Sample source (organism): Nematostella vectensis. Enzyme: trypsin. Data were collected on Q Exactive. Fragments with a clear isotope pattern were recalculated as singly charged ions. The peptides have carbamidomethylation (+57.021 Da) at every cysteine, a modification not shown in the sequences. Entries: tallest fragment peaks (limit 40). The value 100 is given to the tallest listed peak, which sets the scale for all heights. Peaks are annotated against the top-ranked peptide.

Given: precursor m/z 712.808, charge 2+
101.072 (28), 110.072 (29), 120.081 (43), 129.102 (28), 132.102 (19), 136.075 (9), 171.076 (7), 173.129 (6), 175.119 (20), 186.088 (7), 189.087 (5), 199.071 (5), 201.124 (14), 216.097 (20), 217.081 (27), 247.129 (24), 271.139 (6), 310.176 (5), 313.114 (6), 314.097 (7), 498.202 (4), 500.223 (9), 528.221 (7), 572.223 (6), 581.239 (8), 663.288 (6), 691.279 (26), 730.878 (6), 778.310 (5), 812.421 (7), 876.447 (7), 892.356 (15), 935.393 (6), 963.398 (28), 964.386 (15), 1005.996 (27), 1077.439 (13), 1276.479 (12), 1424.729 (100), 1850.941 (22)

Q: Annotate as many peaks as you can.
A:
y1+: 132.102
y2+: 247.129
b4+: 528.221
b5+: 691.279
b6+: 778.310
b7+: 892.356
b8+: 963.398
b9+: 1077.439
b10-NH3++: 581.239
b11-NH3+: 1276.479
a4+: 500.223
a5+: 663.288
immonium Q: 101.072
immonium H: 110.072
immonium F: 120.081
immonium Y: 136.075

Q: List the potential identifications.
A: FDQHYSNANTDI
Certainty: 0.99